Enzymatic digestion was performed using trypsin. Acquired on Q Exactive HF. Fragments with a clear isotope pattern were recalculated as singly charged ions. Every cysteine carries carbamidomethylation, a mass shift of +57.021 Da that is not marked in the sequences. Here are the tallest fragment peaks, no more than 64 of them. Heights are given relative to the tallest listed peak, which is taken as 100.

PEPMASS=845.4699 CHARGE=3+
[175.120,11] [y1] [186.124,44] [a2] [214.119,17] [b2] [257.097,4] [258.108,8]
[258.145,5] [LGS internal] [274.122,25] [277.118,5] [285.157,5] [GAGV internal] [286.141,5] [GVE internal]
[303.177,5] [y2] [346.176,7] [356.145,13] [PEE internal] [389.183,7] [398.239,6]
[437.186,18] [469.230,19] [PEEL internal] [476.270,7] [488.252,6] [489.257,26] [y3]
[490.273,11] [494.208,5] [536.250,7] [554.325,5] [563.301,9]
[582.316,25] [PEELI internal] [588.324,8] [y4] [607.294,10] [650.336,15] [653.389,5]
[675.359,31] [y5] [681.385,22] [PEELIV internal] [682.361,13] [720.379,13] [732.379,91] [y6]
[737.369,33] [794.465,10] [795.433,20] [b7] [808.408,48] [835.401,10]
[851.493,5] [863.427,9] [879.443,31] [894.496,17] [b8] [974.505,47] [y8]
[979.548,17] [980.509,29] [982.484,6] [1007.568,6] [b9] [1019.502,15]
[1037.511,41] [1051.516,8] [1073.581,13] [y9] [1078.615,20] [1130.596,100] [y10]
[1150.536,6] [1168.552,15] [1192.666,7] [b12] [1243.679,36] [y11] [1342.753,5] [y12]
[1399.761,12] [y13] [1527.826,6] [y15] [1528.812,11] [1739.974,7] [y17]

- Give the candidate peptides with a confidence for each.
  NVPEELIVIGAGVIGVELGSVWQR
Confidence in the match: high

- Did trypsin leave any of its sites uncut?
  None.

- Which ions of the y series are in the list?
  y1, y2, y3, y4, y5, y6, y8, y9, y10, y11, y12, y13, y15 and y17.

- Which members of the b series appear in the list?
  b2, b7, b8, b9 and b12.